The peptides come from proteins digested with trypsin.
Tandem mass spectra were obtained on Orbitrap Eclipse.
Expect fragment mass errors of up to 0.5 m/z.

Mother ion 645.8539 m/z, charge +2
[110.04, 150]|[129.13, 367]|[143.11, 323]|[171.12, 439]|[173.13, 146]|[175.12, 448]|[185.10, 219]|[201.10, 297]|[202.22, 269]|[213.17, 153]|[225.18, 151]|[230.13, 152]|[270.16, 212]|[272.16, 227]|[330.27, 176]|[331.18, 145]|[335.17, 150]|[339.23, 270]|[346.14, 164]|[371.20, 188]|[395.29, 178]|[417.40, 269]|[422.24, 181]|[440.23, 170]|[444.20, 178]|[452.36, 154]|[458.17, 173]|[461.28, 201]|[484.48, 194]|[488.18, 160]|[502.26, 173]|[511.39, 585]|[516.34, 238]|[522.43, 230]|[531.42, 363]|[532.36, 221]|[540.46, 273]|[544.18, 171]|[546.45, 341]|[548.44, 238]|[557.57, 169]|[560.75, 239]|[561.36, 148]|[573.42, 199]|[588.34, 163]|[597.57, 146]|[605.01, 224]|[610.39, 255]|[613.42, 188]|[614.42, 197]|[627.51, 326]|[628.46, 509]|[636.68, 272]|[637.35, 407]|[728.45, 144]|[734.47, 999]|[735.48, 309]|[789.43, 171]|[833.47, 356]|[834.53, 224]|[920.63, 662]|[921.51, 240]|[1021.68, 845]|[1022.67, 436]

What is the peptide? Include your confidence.
GLVTSVGESGTKR (99%)

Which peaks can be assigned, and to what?
* 175.12 = y1
* 461.28 = y4
* 548.44 = y5
* 339.23 = y6²⁺
* 734.47 = y7
* 833.47 = y8
* 417.40 = y8²⁺
* 920.63 = y9
* 1021.68 = y10
* 511.39 = y10²⁺
* 171.12 = b2
* 270.16 = b3
* 371.20 = b4
* 458.17 = b5
* 614.42 = b7
* 440.23 = b5-H2O
* 143.11 = a2
* 735.48 = y7 M+1
* 834.53 = y8 M+1
* 921.51 = y9 M+1
* 1022.67 = y10 M+1

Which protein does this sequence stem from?
lipoate--protein ligase (TGRH88_079780, A0A7J6K3Y5), residues 132 to 144.

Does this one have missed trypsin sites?
1 left uncut: after K12.